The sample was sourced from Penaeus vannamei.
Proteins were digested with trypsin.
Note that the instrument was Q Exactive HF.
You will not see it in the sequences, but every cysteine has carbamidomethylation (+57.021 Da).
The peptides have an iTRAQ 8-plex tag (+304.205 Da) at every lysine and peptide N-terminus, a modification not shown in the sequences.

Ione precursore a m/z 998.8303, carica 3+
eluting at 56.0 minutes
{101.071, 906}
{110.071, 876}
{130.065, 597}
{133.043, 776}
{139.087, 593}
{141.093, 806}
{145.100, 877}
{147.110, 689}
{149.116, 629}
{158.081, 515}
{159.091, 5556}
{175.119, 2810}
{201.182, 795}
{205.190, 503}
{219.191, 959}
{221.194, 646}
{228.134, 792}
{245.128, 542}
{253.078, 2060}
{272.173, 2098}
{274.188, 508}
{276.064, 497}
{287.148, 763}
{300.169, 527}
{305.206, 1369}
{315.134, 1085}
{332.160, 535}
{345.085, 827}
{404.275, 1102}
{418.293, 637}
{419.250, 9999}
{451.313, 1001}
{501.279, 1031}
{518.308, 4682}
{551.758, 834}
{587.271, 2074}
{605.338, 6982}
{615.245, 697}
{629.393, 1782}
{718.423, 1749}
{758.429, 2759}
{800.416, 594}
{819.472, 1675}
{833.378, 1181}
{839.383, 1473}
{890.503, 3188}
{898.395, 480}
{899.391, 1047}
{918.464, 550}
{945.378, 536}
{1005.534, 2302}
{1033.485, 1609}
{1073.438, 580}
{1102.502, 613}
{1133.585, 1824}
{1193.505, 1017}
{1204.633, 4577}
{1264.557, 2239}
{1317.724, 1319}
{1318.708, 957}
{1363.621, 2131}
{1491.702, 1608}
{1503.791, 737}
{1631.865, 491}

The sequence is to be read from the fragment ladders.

The neutral mass of the precursor (m/z 998.8303, 3+) is 2993.469 Da.

y series | from C-terminus | start H2O + H+ (19.018):
y1 175.119: +156.101 = R
y2 274.188: +99.069 = V
y4 518.308: +244.120 = a gap, perhaps F + P, or L/I + M
y5 605.338: +87.030 = S
y6 718.423: +113.085 = L/I
y7 819.472: +101.049 = T
y8 890.503: +71.031 = A
y9 1005.534: +115.031 = D
y10 1133.585: +128.051 = Q
y11 1204.633: +71.048 = A
y12 1317.724: +113.091 = L/I
y13 1503.791: +186.067 = W
y14 1631.865: +128.074 = Q
Subtracting the last y ion from MH+: 1362.61 = residues not identified by this step

With a proton (1.007) as the starting point, the b ladder from the N-terminus reads:
b1 419.250: +418.243 = N with the terminal +304.21
b3 629.393: +210.143 = a gap, perhaps L/I + P
b4 758.429: +129.036 = E
b5 918.464: +160.035 = C(+57.02)
b6 1033.485: +115.021 = D
b7 1193.505: +160.020 = C(+57.02)
b8 1264.557: +71.052 = A
b9 1363.621: +99.064 = V

Reading, N- to C-terminus: N{210.143}ECDCAVQWLAQDATLS{244.120}VR (unresolved stretches are given as masses). Read L as L or I.

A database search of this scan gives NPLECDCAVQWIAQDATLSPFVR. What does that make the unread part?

- PL: calculated 210.137, observed 210.143
- PF: calculated 244.121, observed 244.120
Calculated mass 2993.468 Da; observed 2993.469 Da.

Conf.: secure, 99%
Matched peaks: immonium Q at 101.071, immonium C(cam) at 133.043, immonium W at 159.091, y1 at 175.119, internal VQ at 228.134, internal PF at 245.128, internal WI-CO at 272.173, y2 at 274.188, internal CD at 276.064, internal WI at 300.169, internal SPF at 332.160, b1 at 419.250, y4-NH3 at 501.279, y4 at 518.308, y5 at 605.338, internal PLECD at 615.245, b3 at 629.393, y6 at 718.423, b4 at 758.429, y7 at 819.472, y8 at 890.503, b5 at 918.464, y9 at 1005.534, b6 at 1033.485, y10 at 1133.585, b7 at 1193.505, y11 at 1204.633, b8 at 1264.557, y12 at 1317.724, b9 at 1363.621, b10 at 1491.702, y13 at 1503.791, y14 at 1631.865